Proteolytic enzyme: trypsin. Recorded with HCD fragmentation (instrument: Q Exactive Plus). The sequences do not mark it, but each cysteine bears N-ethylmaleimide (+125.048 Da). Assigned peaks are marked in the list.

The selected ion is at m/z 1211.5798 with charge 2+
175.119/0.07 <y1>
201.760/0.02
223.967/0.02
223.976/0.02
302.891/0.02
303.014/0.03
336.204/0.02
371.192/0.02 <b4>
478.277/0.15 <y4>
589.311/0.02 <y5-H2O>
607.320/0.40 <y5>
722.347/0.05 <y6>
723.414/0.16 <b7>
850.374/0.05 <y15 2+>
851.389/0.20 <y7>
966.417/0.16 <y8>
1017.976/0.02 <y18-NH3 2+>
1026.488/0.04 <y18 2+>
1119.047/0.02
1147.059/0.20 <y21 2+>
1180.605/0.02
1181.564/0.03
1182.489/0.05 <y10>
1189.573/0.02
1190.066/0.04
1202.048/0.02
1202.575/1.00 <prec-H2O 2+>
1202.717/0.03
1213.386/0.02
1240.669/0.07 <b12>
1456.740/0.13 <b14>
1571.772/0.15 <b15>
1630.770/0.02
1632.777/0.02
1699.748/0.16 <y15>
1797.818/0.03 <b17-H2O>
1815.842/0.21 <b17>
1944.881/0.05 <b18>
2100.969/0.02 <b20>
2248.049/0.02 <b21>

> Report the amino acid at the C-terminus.
R, arginine.

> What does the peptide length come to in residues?
22 residues in total.

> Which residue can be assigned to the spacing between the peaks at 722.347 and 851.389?
A gap of 129.042 fits glutamate (E), residue mass 129.043.

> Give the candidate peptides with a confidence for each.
{"EGLAPVRPPPPETDDEDEGVFR": "99%"}

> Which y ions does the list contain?
y1, y4, y5, y6, y7, y8, y10, y15, y18 and y21.

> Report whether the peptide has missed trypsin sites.
It has none.

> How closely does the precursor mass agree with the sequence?
The calculated value is m/z 1211.5797, and the resulting error is +0.1 ppm.

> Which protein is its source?
Vinculin (Vinc, O46037), residues 762 to 783.